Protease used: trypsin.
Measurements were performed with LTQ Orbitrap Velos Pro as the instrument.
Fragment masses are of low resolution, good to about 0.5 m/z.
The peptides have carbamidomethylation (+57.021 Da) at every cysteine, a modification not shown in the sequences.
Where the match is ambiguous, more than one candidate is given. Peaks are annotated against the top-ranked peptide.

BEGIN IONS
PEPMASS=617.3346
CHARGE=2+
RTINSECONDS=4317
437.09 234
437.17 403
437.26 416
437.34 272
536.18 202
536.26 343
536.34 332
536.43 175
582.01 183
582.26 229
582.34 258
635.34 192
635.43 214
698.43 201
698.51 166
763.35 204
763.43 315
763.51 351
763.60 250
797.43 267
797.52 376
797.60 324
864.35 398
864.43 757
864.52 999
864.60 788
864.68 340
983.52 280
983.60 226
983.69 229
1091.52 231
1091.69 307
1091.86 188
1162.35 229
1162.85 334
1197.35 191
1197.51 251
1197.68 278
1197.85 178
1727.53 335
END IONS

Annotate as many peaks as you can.
y(3) at 437.26; y(4) at 536.26; y(5) at 635.43; y(6) at 763.51; y(7) at 864.52; y(9) at 1091.69; y(10) at 1162.85; y(10)++ at 582.01; b(7) at 698.43; b(8) at 797.52

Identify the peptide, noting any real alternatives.
AANITQVVFDR [99%]

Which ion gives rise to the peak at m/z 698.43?
The peak at m/z 698.43 belongs to b(7), i.e. the first 7 residues (AANITQV), charge 1+.

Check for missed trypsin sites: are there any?
None were missed.

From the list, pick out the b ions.
b7 and b8.